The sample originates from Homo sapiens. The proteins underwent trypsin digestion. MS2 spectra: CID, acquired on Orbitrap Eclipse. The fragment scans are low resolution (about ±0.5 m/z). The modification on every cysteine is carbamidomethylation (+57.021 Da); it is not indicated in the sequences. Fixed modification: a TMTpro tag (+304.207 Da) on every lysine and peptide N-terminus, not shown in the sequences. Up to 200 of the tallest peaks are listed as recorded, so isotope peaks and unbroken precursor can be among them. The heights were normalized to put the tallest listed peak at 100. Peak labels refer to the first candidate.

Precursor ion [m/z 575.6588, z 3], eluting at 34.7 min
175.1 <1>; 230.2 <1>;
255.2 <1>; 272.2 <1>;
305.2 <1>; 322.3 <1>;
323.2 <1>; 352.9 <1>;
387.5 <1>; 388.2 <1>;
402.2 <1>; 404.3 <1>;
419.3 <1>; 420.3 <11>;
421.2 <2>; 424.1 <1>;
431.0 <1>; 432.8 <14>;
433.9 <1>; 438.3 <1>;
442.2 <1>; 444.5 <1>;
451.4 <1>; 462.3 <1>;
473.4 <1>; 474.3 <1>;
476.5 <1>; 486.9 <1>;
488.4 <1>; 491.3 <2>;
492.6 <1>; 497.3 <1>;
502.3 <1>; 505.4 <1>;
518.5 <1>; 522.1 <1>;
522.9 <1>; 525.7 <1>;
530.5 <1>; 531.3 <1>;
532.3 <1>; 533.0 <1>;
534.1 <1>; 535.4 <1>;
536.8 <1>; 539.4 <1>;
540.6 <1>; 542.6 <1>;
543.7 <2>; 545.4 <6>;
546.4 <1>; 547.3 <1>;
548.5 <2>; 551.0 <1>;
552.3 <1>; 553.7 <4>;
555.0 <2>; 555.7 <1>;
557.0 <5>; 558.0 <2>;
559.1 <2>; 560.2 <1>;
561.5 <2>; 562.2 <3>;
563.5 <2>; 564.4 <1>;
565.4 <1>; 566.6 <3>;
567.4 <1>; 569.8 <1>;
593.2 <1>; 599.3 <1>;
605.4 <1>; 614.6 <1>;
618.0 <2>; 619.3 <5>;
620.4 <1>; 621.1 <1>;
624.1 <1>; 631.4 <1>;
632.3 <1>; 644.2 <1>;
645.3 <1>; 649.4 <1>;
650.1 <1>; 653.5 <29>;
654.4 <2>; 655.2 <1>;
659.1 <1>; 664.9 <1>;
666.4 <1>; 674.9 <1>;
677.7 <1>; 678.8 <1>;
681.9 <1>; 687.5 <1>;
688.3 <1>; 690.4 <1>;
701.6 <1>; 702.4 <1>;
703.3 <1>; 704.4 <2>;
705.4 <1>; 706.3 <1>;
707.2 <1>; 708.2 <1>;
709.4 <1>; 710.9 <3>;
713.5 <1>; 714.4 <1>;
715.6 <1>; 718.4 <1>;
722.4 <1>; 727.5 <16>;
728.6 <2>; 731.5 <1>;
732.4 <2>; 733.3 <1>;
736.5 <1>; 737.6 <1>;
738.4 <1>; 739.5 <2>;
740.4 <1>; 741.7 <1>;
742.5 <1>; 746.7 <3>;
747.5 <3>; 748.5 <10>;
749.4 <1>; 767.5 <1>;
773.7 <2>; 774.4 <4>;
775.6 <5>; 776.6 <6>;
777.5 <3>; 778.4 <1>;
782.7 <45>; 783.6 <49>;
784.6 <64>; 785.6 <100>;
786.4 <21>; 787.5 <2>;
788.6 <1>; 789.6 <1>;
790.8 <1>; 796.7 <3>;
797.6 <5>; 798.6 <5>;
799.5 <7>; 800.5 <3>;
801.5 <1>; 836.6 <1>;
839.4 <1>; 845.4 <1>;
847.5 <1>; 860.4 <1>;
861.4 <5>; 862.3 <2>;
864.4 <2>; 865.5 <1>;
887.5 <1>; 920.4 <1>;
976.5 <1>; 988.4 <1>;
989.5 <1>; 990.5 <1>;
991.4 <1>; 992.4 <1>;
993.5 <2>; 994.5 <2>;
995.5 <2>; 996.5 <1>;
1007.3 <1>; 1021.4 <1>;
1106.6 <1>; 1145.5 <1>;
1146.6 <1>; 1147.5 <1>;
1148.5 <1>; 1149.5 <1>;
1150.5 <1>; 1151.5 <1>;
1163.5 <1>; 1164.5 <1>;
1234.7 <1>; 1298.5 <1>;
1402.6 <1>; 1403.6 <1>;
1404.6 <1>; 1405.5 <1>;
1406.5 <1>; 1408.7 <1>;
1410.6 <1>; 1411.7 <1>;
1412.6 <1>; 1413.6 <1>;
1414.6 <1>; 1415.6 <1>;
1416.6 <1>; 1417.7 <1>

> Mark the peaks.
864.4 (y_4), 432.8 (y_4(2+)), 993.5 (y_5), 553.7 (y_6(2+)), 653.5 (y_9(2+)), 420.3 (b_1), 562.2 (b_3), 619.3 (b_4), 732.4 (b_5), 861.4 (b_6), 727.5 (b_8(2+)), 421.2 (b_1 13C), 620.4 (b_4 13C), 733.3 (b_5 13C), 862.3 (b_6 13C), 865.5 (y_4 13C)

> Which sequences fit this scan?
DAAGLECKPR, near certain, 99%

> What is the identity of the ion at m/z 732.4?
The signal at m/z 732.4 is annotated b_5: the first 5 residues (DAAGL), charge 1+.